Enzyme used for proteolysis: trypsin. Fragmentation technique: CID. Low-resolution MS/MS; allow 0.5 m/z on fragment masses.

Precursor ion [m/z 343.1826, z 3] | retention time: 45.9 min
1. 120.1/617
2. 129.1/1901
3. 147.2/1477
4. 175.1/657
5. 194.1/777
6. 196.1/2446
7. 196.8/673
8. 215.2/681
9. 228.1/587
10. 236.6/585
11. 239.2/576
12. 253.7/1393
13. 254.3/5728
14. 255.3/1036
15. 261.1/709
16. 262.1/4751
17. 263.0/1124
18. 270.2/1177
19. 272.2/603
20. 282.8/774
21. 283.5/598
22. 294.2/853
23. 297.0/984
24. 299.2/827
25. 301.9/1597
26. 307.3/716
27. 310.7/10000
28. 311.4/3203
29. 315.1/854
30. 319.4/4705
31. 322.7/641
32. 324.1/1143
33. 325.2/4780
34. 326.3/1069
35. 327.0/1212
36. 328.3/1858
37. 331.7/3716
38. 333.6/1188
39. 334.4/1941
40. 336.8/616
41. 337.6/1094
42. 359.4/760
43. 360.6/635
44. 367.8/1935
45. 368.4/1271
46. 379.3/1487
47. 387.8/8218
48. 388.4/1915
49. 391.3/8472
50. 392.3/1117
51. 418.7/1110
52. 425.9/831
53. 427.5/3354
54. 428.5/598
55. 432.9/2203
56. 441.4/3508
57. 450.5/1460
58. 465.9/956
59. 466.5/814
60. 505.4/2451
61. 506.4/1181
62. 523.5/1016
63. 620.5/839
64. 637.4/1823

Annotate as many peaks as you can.
y5++ at 310.7; y3 at 391.3; y7++ at 387.8; b2 at 254.3; b5++ at 262.1; b6++ at 319.4; b8++ at 441.4; y4 at 505.4; b7++ at 367.8; b6 at 637.4; y1 at 147.2; y3 13C at 392.3; y8++ at 465.9; y2 at 294.2; y5 at 620.5; imm. F at 120.1

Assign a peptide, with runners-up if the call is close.
- PRPGDNPFK [secure]

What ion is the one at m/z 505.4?
mz=505.4; ion=y4; description=the last 4 residues (NPFK), charge 1+

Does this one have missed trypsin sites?
No site was missed.